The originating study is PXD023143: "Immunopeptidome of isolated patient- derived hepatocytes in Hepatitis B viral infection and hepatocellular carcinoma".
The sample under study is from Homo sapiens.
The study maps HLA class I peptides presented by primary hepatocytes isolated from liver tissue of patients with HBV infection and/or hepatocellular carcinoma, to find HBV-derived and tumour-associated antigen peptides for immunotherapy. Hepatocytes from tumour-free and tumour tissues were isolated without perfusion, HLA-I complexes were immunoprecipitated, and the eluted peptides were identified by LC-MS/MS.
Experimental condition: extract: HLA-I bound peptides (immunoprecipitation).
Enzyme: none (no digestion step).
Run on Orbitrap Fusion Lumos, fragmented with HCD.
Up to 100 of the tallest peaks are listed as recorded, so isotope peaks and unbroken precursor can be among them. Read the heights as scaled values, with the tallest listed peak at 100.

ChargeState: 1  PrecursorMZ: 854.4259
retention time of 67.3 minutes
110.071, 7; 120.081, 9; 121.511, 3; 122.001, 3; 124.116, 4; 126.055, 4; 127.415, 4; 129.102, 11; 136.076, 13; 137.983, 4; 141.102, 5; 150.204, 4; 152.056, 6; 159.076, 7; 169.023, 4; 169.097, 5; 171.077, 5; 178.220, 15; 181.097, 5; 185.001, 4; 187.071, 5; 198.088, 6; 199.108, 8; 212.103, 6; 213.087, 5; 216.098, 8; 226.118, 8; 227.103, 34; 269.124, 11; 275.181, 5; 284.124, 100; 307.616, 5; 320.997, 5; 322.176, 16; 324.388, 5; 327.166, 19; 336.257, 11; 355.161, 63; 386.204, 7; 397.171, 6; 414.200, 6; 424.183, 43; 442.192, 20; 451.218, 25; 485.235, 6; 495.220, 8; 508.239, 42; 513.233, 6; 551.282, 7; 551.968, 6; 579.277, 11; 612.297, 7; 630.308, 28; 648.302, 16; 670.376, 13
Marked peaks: {"198.088": "int(GAS-H2O)", "216.098": "int(GAS)", "284.124": "int(PEG)", "322.176": "b3", "355.161": "int(PEGA)", "386.204": "y5-H2O", "442.192": "int(PEGAS)", "451.218": "b4", "508.239": "b5", "513.233": "int(PEGASA)", "551.282": "a6", "579.277": "b6", "612.297": "y7-H2O", "630.308": "y7", "648.302": "b7-H2O"}
Putative peptide: [Gln->pyro-Glu]-QLPEGASAV (99%)
Chemical formula: C37H59N9O14
Monoisotopic mass: 853.4181 Da
Explained intensity: 52%
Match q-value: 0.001
Taxon: Homo sapiens
Precursor neutral mass: 853.419 Da